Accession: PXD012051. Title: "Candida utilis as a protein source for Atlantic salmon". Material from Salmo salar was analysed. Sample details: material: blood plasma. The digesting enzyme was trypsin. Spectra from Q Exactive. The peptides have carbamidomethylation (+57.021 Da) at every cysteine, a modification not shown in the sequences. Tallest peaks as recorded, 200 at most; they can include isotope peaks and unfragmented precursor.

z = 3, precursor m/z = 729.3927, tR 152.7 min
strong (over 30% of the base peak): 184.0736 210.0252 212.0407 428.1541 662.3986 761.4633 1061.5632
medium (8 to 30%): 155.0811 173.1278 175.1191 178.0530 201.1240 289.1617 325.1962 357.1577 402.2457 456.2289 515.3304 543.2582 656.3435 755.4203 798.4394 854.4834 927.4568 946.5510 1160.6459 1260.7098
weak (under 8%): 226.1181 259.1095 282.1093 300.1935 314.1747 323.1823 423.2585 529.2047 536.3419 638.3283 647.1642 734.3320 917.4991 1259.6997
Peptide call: GDPGAMVSLVVVDNAVFLLNR 99%
Formula: C97H160N26O29S
Precursor error: -0.1 ppm
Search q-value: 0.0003
Source protein: Venom factor isoform X1 (LOC106592053, A0ABM3DZ83)
Measured neutral mass: 2185.156 Da
Order not shown by the fragments: G1-M6, V7-V10, N14-A15
Annotated peaks:
175.1191: y1
226.1181: internal PGA
289.1617: y2
300.1935: internal VSL
357.1577: internal PGAM
402.2457: y3
456.2289: internal PGAMV
515.3304: y4
529.2047: b6
543.2582: internal PGAMVS
662.3986: y5
761.4633: y6
927.4568: b10
946.5510: y8
1061.5632: y9
1160.6459: y10
1259.6997: y11
1260.7098: y11 13C